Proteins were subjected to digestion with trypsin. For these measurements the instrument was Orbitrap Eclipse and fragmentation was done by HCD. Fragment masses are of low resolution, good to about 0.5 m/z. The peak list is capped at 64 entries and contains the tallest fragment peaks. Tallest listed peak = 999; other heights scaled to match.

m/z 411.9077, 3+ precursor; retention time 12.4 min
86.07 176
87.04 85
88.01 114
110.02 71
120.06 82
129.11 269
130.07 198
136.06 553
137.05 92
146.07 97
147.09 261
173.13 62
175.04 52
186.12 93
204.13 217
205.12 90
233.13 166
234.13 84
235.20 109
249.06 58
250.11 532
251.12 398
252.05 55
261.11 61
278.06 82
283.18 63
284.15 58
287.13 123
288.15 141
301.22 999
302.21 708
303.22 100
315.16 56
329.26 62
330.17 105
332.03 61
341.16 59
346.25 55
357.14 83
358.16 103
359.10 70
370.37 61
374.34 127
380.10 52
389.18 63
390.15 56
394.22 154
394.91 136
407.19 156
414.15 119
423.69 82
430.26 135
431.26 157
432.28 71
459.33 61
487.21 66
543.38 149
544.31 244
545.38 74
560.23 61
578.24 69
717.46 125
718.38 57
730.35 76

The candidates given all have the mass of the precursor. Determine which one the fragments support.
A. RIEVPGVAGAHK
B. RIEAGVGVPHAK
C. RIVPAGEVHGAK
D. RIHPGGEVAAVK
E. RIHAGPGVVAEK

Final answer: D, RIHPGGEVAAVK.

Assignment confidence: very high, 99%
Matched peaks: 86.07: imm L/I, 110.02: imm H, 129.11: a1 or y1-H2O, 136.06: b2++, 147.09: y1, 204.13: b3++, 250.11: b7+++, 374.34: b7++, 389.18: b3-H2O, 407.19: b3, 414.15: y9++, 423.69: b8++, 459.33: b9++, 543.38: b5-H2O, 544.31: b11++ or b5-NH3